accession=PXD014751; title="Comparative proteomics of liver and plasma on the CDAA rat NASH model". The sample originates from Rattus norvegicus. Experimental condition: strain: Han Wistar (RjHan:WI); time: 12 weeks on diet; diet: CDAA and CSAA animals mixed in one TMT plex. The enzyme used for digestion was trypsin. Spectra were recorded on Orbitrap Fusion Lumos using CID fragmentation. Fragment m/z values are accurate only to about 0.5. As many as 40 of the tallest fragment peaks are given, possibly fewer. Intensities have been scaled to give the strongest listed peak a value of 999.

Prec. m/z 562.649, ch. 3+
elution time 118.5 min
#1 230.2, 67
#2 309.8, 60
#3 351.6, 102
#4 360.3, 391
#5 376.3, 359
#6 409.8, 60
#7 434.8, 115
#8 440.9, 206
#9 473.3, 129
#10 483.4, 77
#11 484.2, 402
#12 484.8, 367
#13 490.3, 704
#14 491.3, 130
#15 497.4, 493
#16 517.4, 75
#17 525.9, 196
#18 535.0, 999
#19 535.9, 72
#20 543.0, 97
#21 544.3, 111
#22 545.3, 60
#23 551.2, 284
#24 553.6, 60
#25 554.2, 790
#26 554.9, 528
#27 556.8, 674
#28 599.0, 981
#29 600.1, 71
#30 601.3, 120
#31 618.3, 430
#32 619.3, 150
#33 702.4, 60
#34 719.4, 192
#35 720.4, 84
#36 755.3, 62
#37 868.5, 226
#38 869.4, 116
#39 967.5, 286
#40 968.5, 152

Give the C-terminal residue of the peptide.
Lysine (K).

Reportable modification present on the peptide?
Yes, the peptide has acetylation on the N-terminus and a TMT 6/10/11-plex tag on K14.

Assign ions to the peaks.
mz,ion
376.3,y1
490.3,y2
618.3,y4
309.8,y4 2+
719.4,y5
360.3,y5 2+
409.8,y6 2+
551.2,y9 2+
755.3,b7
868.5,b8
434.8,b8 2+
967.5,b9
484.2,b9 2+
535.0,b10 2+
599.0,b12 2+
473.3,y2-NH3
544.3,y3-NH3
601.3,y4-NH3
702.4,y5-NH3
525.9,b10-H2O 2+
554.2,b11-H2O 2+
556.8,prec-H2O 3+
491.3,y2 13C
619.3,y4 13C
720.4,y5 13C
869.4,b8 13C
968.5,b9 13C

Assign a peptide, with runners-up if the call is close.
- (ac)-SSDRPVALVTGANK(tmt) (0.99)